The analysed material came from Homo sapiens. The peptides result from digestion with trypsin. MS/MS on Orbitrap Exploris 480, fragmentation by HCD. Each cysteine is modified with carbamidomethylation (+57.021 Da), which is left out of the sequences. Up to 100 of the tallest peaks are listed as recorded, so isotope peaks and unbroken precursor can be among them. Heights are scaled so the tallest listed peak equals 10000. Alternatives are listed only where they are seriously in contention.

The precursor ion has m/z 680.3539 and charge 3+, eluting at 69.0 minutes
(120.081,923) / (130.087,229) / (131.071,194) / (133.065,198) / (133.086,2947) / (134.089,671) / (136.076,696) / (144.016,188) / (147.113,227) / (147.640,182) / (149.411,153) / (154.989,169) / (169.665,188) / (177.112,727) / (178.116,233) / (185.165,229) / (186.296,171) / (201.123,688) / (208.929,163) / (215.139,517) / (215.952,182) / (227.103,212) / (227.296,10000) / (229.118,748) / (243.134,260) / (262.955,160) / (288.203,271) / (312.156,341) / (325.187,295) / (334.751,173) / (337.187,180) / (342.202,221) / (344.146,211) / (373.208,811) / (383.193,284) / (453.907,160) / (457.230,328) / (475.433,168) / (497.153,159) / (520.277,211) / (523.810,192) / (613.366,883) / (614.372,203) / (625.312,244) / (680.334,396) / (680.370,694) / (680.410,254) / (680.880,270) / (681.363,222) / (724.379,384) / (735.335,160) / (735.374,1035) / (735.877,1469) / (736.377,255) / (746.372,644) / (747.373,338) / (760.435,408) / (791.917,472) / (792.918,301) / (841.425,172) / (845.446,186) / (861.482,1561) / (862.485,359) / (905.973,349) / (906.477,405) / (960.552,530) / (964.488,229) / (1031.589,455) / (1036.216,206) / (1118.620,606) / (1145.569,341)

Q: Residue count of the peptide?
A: 17 residues.

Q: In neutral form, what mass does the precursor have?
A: 2038.040 Da, which is the difference m/z − 1.00728 multiplied by 3.

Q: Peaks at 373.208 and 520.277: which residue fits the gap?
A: A residue mass of 147.068, that of phenylalanine (F), matches the observed gap of 147.069.

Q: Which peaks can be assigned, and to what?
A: y1+ +K at 147.113 | y3+ +PE at 373.208 | y4+ +F at 520.277 | y6+ +PE at 746.372 | y7+ +V at 845.446 | y9+ +HY at 1145.569 | y12++ +PVQ at 735.374 | y13++ +I at 791.917 | y15++ +LD at 905.973 | b2+ +LD at 229.118 | b3+ +L at 342.202 | b4+ +D at 457.230 | y1-NH3+ at 130.087 | a2+ at 201.123 | PVQ internal at 325.187 | DLD internal at 344.146 | PVQHY internal at 625.312 | PVQHYV internal at 724.379 | imm. F at 120.081 | imm. Y at 136.076 | y12++ iso1 at 735.877 | y12++ iso2 at 736.377 | y6+ iso1 at 747.373 | y15++ iso1 at 906.477

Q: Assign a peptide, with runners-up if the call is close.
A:
1) LDLDIPVQHYVPEFPEK, 99%